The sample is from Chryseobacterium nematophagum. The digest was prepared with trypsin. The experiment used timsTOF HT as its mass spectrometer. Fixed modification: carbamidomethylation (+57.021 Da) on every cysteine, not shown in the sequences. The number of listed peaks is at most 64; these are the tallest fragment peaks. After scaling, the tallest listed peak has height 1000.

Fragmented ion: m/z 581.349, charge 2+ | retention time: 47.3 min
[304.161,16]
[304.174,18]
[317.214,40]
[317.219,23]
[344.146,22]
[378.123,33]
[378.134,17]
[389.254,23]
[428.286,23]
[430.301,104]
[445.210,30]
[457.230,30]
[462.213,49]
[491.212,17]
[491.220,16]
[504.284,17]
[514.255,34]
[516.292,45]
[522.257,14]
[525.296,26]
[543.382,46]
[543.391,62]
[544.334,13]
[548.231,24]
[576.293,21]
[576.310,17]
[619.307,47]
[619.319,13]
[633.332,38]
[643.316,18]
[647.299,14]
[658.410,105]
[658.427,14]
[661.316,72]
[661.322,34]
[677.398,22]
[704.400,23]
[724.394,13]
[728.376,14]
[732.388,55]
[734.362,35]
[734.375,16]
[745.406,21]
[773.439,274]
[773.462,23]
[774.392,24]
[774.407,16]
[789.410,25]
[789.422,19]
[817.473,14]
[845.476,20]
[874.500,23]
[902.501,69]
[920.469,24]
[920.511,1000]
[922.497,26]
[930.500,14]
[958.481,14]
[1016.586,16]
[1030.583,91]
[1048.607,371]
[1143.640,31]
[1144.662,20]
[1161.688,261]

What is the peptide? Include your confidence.
LKFDN(+0.98)ILGLK - almost certain, 99%

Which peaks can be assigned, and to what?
{"920.511": "y8", "1048.607": "y9", "773.439": "y7", "1161.688": "precursor", "658.410": "y6", "430.301": "y4", "1030.583": "y9-H2O", "902.501": "b8", "732.388": "b6", "619.307": "b5", "543.382": "y5", "516.292": "y9-NH3(2+)", "457.230": "int. DN(+0.98)IL", "317.219": "y3", "704.400": "a6", "389.254": "b3", "874.500": "a8", "344.146": "int. DN(+0.98)I", "845.476": "b7", "491.212": "int. FDN(+0.98)I", "504.284": "b4"}